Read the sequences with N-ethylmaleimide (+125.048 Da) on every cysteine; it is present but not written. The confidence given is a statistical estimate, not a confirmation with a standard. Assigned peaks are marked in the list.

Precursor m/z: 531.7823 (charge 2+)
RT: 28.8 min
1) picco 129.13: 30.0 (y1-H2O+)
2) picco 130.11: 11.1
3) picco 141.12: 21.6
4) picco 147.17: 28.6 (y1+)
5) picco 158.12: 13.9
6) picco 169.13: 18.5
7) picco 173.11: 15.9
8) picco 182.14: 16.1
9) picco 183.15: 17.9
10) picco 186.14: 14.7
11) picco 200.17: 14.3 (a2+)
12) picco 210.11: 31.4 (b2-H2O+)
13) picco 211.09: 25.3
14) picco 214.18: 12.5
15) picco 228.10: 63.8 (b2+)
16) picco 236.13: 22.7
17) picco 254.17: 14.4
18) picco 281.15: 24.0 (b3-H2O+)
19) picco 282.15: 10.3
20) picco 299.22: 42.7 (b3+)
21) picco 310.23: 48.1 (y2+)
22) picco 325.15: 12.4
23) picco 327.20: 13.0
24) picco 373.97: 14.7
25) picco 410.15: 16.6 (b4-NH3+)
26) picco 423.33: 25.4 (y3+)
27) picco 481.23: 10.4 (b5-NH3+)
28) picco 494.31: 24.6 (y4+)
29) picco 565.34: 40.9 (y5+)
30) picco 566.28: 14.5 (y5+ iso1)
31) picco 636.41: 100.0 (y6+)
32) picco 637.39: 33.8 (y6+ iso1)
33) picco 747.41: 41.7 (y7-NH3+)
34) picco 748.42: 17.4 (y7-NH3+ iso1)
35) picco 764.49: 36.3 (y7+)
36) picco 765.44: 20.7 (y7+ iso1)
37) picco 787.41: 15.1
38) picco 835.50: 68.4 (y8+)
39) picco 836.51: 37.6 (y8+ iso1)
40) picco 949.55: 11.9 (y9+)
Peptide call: [Acetyl]-ANAQAAALYK, long shot
Measured neutral mass: 1061.550 Da

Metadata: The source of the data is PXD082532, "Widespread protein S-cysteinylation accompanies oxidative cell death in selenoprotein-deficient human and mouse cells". The study covers Homo sapiens and Mus musculus. The sample: extract: in-gel tryptic digest. The digest was prepared with trypsin. Which instrument and fragmentation? Orbitrap Fusion Lumos and HCD. Expect fragment mass errors of up to 0.5 m/z.